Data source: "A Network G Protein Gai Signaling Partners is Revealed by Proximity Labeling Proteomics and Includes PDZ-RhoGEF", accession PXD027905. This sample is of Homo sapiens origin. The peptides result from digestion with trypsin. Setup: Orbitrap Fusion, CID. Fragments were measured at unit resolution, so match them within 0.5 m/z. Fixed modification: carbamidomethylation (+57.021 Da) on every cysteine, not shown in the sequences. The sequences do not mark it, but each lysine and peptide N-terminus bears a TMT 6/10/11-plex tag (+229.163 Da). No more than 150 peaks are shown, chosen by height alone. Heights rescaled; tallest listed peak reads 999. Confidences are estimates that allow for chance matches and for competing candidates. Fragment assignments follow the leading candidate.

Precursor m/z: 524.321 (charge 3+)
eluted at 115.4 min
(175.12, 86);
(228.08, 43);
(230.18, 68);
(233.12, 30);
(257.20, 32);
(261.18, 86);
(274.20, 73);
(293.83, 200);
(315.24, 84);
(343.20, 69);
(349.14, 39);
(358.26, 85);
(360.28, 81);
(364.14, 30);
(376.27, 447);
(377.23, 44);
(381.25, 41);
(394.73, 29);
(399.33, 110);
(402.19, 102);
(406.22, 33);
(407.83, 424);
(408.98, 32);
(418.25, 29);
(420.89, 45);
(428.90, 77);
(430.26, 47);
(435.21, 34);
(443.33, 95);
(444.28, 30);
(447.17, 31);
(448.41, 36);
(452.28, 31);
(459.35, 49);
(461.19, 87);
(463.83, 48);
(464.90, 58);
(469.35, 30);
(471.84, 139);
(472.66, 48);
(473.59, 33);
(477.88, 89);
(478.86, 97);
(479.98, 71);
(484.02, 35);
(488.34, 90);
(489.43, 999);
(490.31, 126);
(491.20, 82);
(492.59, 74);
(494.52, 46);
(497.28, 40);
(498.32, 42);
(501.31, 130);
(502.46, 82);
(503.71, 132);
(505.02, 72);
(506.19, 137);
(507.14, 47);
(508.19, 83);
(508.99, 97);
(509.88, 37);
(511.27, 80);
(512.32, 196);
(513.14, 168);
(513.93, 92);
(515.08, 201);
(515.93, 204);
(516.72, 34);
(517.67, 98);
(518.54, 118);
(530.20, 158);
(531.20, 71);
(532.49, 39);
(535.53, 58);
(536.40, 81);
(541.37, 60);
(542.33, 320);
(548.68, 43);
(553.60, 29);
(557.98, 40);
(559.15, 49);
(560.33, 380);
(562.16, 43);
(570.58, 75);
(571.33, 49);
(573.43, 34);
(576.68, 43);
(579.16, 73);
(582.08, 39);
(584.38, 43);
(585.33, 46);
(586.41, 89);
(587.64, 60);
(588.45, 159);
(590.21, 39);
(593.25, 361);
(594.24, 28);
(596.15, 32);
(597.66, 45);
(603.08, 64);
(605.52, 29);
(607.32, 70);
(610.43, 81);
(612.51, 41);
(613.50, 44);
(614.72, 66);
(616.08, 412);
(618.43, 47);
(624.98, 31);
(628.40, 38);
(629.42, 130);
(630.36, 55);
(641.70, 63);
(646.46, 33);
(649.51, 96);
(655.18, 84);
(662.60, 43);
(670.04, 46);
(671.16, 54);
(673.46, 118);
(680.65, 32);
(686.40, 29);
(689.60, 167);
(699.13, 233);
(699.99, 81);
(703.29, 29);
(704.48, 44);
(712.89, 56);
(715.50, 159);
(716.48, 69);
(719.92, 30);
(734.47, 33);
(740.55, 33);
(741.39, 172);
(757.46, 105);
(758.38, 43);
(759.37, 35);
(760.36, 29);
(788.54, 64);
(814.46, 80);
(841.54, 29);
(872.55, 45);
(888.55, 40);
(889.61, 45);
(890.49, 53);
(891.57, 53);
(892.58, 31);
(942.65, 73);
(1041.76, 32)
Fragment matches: 175.12 y1 | 274.20 y2 | 402.19 y3 | 530.20 y4 | 629.42 y5 | 757.46 y6 | 343.20 b1 | 501.31 b3 | 715.50 b5 | 814.46 b6 | 407.83 b6 2+ | 942.65 b7 | 471.84 b7 2+ | 1041.76 b8 | 649.51 b10 2+ | 699.13 b11 2+ | 315.24 a1 or y5 2+ | 512.32 y4-H2O or b8-H2O 2+ | 518.54 precursor-H2O 3+ | 531.20 y4 13C | 630.36 y5 13C | 716.48 b5 13C | 758.38 y6 13C
Peptide: LASTLVQVQQVR [probable, 90%]
Modifications: only the fixed ones | Theoretical neutral mass: 1569.9405 Da | Share of listed intensity explained: 21% | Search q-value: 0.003 | Species: Homo sapiens | Residues the ladder does not order: A2-S3, T4-L5